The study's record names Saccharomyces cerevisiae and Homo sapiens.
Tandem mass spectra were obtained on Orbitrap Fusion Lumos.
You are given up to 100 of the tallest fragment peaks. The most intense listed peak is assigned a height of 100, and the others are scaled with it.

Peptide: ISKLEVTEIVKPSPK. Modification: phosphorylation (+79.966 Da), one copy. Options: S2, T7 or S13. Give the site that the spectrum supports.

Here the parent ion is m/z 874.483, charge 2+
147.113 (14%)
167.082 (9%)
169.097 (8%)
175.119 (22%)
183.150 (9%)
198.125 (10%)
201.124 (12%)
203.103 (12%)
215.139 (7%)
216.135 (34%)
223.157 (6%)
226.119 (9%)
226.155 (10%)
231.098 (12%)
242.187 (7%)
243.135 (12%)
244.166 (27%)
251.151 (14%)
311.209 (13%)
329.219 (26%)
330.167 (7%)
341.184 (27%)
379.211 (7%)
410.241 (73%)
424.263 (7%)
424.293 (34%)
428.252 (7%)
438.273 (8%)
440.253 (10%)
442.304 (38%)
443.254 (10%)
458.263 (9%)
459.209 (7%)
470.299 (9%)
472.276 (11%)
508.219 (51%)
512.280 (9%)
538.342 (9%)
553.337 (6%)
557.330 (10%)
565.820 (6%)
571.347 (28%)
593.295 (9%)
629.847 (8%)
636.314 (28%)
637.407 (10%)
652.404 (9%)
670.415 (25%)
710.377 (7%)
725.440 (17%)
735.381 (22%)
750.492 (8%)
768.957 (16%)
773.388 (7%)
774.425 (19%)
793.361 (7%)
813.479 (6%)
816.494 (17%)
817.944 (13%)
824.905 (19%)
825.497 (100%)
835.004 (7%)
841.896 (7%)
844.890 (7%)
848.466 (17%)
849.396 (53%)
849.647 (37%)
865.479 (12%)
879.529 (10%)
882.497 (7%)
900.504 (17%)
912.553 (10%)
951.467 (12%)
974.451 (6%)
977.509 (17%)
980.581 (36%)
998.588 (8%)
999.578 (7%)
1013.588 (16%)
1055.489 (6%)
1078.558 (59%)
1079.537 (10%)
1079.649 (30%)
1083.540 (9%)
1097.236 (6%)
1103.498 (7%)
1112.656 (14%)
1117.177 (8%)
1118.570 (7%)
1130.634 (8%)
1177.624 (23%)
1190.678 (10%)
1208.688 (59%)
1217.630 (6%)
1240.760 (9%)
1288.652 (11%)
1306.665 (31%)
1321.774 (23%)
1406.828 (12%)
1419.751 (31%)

The signal assigned to y4 at 508.219, y5 at 636.314 and y6 at 735.381 is compatible with S13 and not with T7. b4 at 442.304, y4 at 508.219 and y9 at 1078.558 can be explained by S13 but not by S2. The peptide is ISKLEVTEIVKPS[Phospho]PK, with the modification on S13.

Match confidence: 99%
Peaks accounted for:
ion	m/z
y1	147.113
internal SK-H2O	198.125
b2	201.124
internal TE-CO	203.103
internal LE-CO	215.139
internal SK	216.135
y2-H2O	226.155
internal TE	231.098
internal KL	242.187
internal LE	243.135
y2	244.166
b3-H2O	311.209
b3	329.219
internal EVT	330.167
y4-H3PO4	410.241
b4-H2O	424.293
b4	442.304
internal LEVT	443.254
internal SKLE	458.263
internal EVTE	459.209
internal KLEV	470.299
y4	508.219
b5-H2O	553.337
b5	571.347
y5	636.314
y6-H3PO4	637.407
b6-H2O	652.404
b6	670.415
y12++	710.377
y13-H3PO4++	725.440
y6	735.381
y7-H3PO4	750.492
y14-H3PO4++	768.957
y13++	774.425
y14++	817.944
precursor-H3PO4++	825.497
y7	848.466
precursor-H2O++	865.479
y8-H3PO4	879.529
b8-H2O	882.497
b8	900.504
y8	977.509
y9-H3PO4	980.581
b9	1013.588
y9	1078.558
y10-H3PO4	1079.649
b10	1112.656
y10	1177.624
y11-H3PO4	1208.688
b11	1240.760
y11-H2O	1288.652
y11	1306.665
y12-H3PO4	1321.774
b13-H3PO4	1406.828
y12	1419.751